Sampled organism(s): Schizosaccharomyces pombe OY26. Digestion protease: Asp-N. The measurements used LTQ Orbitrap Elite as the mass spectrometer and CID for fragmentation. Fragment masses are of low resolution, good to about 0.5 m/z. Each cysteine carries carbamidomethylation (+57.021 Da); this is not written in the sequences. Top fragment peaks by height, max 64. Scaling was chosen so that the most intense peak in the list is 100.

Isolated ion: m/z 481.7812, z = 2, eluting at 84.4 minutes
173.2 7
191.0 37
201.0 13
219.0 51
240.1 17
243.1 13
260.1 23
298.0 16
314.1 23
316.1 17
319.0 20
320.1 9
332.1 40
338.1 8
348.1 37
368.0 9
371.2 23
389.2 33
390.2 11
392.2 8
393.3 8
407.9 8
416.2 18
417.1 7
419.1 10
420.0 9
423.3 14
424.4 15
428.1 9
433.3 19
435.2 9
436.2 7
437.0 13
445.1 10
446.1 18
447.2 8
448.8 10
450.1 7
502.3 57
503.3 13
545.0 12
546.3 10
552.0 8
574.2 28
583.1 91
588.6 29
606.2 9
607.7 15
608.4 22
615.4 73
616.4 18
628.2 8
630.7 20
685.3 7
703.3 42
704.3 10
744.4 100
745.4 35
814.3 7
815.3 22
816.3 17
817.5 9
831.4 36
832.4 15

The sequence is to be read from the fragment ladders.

The precursor at m/z 481.7812 with charge 2+ has a neutral mass of 961.548 Da.

Take water plus a proton (19.018) as the start and read the y series from the C-terminus:
y2 260.1: +241.1 = a gap consistent with K/Q + L/I
y3 389.2: +129.1 = E
y4 502.3: +113.1 = L/I
y5 615.4: +113.1 = L/I
y6 744.4: +129.0 = E
y7 815.3: +70.9 = A
From the last y ion to the whole peptide (MH+): 147.3 = F

Stepping through the b ions from the N-terminus, beginning from a proton (1.007):
b2 219.0: +218.0 = a gap consistent with A + F, or A + M(+15.99), or M + S
b3 348.1: +129.1 = E
b5 574.2: +226.1 = a gap consistent with E + P, or L/I + L/I
b6 703.3: +129.1 = E
b7 831.4: +128.1 = K/Q
Subtracting water and the last b ion from MH+: 113.1 = L/I

Match = FAELIEKI, mass (calc.) = 961.548 Da. The mass differences alone cannot distinguish L from I or K from Q.

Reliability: 0.99
Matched peaks: 260.1 y_2, 389.2 y_3, 502.3 y_4, 615.4 y_5, 744.4 y_6, 815.3 y_7, 219.0 b_2, 348.1 b_3, 574.2 b_5, 703.3 b_6, 831.4 b_7, 201.0 b_2-H2O, 685.3 b_6-H2O, 814.3 b_7-NH3, 191.0 a_2, 546.3 a_5, 390.2 y_3 isotope, 503.3 y_4 isotope, 616.4 y_5 isotope, 704.3 b_6 isotope, 745.4 y_6 isotope, 832.4 b_7 isotope